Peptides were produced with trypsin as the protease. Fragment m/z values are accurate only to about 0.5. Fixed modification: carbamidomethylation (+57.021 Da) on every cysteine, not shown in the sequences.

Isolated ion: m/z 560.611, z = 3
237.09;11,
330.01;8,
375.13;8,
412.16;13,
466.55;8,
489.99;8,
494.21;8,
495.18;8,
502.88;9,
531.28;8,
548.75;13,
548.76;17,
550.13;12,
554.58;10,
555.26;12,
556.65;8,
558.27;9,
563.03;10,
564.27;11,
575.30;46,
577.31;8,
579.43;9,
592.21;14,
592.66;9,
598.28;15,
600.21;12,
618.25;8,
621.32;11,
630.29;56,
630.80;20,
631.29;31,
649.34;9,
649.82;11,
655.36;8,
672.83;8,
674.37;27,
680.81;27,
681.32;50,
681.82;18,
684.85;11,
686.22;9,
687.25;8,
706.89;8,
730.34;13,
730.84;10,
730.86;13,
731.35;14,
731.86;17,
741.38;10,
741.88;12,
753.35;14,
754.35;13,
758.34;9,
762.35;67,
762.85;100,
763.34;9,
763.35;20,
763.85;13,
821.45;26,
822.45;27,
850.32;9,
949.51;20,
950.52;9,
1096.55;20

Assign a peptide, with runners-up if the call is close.
GVYTYM[Oxidation]QFVWNKK - 99%

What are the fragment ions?
m/z 575.30: y4
m/z 674.37: y5
m/z 821.45: y6
m/z 949.51: y7
m/z 1096.55: y8
m/z 548.76: y8++
m/z 630.29: y9++
m/z 681.32: y10++
m/z 762.85: y11++
m/z 731.35: b6
m/z 558.27: y4-NH3
m/z 758.34: b12-H2O++
m/z 950.52: y7 isotope

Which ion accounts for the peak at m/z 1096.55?
The signal at m/z 1096.55 is annotated y8: the last 8 residues (MQFVWNKK), charge 1+.

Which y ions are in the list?
y4, y5, y6, y7, y8, y9, y10 and y11.